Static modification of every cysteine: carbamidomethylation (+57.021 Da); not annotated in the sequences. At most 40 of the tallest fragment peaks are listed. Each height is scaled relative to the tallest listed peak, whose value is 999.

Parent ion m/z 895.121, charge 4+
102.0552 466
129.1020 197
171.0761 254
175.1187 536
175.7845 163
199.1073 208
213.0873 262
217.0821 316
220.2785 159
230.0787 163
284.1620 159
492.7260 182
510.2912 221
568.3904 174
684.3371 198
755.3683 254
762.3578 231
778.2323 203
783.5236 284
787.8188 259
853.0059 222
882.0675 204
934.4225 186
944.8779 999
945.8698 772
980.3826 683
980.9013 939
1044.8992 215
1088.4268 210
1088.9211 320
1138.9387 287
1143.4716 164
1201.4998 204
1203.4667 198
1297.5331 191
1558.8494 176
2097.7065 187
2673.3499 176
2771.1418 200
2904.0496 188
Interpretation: [+43.0058]-TPTPLMANDSTETSEAGEEEEDHEGDSENKER (strong, 90%)
Formula: C140H217N41O67S; Backbone bonds with an ion: 11 of 31; From protein: Synaptic vesicle membrane protein VAT-1 homolog-like (VAT1L, Q9HCJ6); Species: Homo sapiens; Order not shown by the fragments: T1-M6, N8-D9, S10-T11, G17-E24, G25-E31
What each peak is:
175.12,y1
934.42,y8
944.88,y16(2+)
980.38,y17(2+)
1044.90,y18(2+)
1088.43,y19(2+)
1138.94,y20(2+)
1203.47,y21(2+)
1297.53,y23(2+)
684.34,b6
755.37,b7
102.06,immonium E
1088.92,y19(2+)+i

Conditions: Sample organism: Homo sapiens. Digestion was done with trypsin. The method of fragmentation was HCD.